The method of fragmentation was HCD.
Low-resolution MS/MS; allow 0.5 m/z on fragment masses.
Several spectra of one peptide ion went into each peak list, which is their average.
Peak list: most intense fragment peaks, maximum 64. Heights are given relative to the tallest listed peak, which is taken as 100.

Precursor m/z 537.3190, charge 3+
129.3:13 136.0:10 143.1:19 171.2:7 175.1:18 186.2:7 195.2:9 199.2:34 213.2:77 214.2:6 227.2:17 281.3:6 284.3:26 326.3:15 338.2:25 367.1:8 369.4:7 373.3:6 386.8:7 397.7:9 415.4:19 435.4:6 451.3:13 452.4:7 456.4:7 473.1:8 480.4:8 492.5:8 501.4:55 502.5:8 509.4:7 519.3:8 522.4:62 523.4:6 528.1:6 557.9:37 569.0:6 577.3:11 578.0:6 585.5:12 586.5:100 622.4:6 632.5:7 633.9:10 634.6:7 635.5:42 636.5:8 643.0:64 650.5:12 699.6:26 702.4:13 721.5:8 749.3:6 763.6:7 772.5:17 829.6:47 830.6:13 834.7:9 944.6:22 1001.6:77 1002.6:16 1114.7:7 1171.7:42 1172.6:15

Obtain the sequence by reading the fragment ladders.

The precursor appears at m/z 537.3190 with charge 3+; its neutral mass is 1608.935 Da.

With water plus a proton (19.018) as the starting point, the y ladder from the C-terminus reads:
y1 175.1: +156.1 = R
y2 338.2: +163.1 = Y
y3 451.3: +113.1 = L/I
y4 522.4: +71.1 = A
y5 635.5: +113.1 = L/I
y6 772.5: +137.0 = H
y7 829.6: +57.1 = G
y8 944.6: +115.0 = D
y9 1001.6: +57.0 = G
y10 1114.7: +113.1 = L/I
y11 1171.7: +57.0 = G
Remainder from the last y ion to MH+: 438.2 = a gap, left open

b ladder (N-terminus first), start = proton (1.007):
b2 213.2: +212.2 = a gap consistent with D + P, or L/I + V
b3 326.3: +113.1 = L/I

From b 326.3, y 1171.7 and the neutral mass: 112.9 = L/I

Together the steps give [gap 212.2]LLGLGDGHLALYR, with each open stretch written as its mass. Each L may be isoleucine.

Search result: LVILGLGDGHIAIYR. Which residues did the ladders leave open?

212.2: LV, 212.152 by calculation
Peptide mass: 1608.935 Da (calculated).

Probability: 99%
Identified fragments: 586.5 y11 2+; 213.2 b2; 1001.6 y9; 643.0 y12 2+; 522.4 y4; 501.4 y9 2+; 829.6 y7; 635.5 y5; 1171.7 y11; 557.9 y10 2+; 699.6 y13 2+; 338.2 y2; 944.6 y8; 415.4 y7 2+; 175.1 y1; 772.5 y6; 1002.6 y9 13C; 1172.6 y11 13C; 326.3 b3; 451.3 y3; 830.6 y7 13C; 633.9 y12-H2O 2+; 136.0 Y immonium; 195.2 b2-H2O; 473.1 y8 2+; 636.5 y5 13C; 492.5 y9-H2O 2+; 386.8 y6 2+; 1114.7 y10; 763.6 b8-H2O; 523.4 y4 13C; 749.3 y14 2+